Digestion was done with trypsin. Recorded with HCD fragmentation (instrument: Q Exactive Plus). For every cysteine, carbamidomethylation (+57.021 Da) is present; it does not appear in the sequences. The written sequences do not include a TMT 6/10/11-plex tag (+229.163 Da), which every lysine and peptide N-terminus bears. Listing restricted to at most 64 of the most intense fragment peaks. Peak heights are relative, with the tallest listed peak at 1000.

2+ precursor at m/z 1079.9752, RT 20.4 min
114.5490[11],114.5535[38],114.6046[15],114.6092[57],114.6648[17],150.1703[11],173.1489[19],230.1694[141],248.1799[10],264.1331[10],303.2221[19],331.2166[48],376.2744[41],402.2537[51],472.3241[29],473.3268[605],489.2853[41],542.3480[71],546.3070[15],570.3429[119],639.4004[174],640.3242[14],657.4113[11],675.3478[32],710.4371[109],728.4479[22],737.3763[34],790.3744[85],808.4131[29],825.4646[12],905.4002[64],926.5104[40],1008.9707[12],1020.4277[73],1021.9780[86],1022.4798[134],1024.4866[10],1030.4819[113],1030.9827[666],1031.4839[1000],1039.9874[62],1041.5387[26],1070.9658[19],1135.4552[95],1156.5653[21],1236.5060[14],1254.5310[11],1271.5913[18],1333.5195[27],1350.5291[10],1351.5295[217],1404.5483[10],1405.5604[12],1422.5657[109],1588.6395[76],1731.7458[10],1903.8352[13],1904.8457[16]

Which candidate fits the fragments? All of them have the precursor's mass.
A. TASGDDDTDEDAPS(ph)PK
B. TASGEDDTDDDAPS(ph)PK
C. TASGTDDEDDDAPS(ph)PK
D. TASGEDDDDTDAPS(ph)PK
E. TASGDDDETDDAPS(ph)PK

Candidate D: TASGEDDDDTDAPS(ph)PK. Matching b and y ions: 12 for A, 16 for B, 12 for C, 19 for D and 13 for E.

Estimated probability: 99%
Fragment matches: 1031.48 precursor-H3PO4++ iso1, 1030.98 precursor-H3PO4++, 473.33 y2+, 1351.53 b11+, 639.40 y4-H3PO4+, 230.17 tag ion, 1422.57 b12+, 710.44 y5-H3PO4+, 1135.46 b9+, 790.37 b6+, 1588.64 b14-H3PO4+, 1020.43 b8+, 542.35 y3-H3PO4+, 905.40 b7+, 402.25 b2+, 331.22 b1+, 376.27 y1+, 489.29 b3+, 926.51 y7-H3PO4+, 737.38 y4+, 675.35 b5+, 808.41 y5+, 1333.52 b11-H2O+, 1041.54 y8-H3PO4+, 1156.57 y9-H3PO4+, 1070.97 precursor-H2O++, 303.22 a1+, 1271.59 y10-H3PO4+, 546.31 b4+, 640.32 y3+, 1236.51 b10+, 1405.56 b12-H2O+ iso1, 825.46 y6-H3PO4+, 1254.53 y9+, 1024.49 y7+, 1404.55 b12-H2O+